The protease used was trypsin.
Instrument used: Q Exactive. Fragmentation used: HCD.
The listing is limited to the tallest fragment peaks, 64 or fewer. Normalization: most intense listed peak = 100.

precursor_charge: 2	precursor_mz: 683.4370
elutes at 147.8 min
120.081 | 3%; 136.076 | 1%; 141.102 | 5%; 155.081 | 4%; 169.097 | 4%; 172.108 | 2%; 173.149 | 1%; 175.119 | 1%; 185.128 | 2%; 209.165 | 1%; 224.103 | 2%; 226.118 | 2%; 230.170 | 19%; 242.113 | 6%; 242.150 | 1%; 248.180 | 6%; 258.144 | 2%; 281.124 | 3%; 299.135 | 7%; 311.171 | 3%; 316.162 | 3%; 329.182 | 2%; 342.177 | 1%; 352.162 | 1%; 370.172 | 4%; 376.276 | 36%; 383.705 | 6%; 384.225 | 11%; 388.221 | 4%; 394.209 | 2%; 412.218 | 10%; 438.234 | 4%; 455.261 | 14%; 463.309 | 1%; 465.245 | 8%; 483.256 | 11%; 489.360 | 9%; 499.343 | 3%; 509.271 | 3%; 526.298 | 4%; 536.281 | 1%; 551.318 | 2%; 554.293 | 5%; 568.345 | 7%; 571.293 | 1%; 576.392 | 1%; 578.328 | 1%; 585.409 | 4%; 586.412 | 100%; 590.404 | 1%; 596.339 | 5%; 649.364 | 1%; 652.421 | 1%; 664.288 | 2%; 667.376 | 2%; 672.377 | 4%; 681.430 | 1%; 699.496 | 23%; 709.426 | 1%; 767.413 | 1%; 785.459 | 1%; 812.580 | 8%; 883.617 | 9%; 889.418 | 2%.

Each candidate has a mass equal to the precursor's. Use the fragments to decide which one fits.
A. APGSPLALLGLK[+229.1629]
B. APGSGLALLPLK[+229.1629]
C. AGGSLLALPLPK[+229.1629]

Choice B, APGSGLALLPLK[+229.1629]. b and y ion matches: 4 for A, 12 for B and 2 for C.

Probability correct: 99%
Fragment ions:
141.10,a2
155.08,int PG
169.10,b2
185.13,int LA
224.10,int PGS-H2O
226.12,b3
230.17,cleaved tag
242.11,int PGS
242.15,int GLA
258.14,int SGL
299.14,int PGSG
329.18,int SGLA
342.18,a5
352.16,b5-H2O
370.17,b5
376.28,y1
412.22,int PGSGL
455.26,a6
465.25,b6-H2O
483.26,b6
489.36,y2
526.30,a7
536.28,b7-H2O
554.29,b7
586.41,y3
649.36,b8-H2O
667.38,b8
699.50,y4
812.58,y5
883.62,y6